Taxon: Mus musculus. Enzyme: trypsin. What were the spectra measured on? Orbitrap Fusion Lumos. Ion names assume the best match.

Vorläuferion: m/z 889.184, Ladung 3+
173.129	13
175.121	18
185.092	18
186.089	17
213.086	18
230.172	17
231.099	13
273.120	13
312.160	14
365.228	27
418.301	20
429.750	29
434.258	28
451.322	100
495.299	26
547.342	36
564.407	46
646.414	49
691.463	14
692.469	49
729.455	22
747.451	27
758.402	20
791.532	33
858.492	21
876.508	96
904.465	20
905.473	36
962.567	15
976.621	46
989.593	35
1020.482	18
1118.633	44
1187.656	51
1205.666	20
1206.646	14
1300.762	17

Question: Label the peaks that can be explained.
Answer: 451.322 (y1 +K[TMTpro]), 564.407 (y2 +L), 692.469 (y3 +Q), 791.532 (y4 +V), 976.621 (y6 +GQ), 434.258 (b1 +[TMTpro]-E), 547.342 (b2 +I), 646.414 (b3 +V), 747.451 (b4 +T), 876.508 (b5 +E), 989.593 (b6 +I), 1118.633 (b7 +E), 1205.666 (b8 +S), 729.455 (b4-H2O), 858.492 (b5-H2O), 1187.656 (b8-H2O), 1300.762 (b9-H2O), 186.089 (int QG), 231.099 (int TE), 273.120 (int SQG)

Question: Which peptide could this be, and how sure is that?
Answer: [TMTpro]-EIVTEIESISQGVGQVQLK[TMTpro], probability 0.99

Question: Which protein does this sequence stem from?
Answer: Protein phosphatase Slingshot homolog 2 (Ssh2, Q5SW75), residues 751 to 769.

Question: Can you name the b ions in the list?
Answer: b1, b2, b3, b4, b5, b6, b7 and b8.

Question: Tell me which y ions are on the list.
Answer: y1, y2, y3, y4 and y6.

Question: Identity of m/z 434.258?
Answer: The peak at m/z 434.258 is the ion b1, which here means the first residue (E), charge 1+.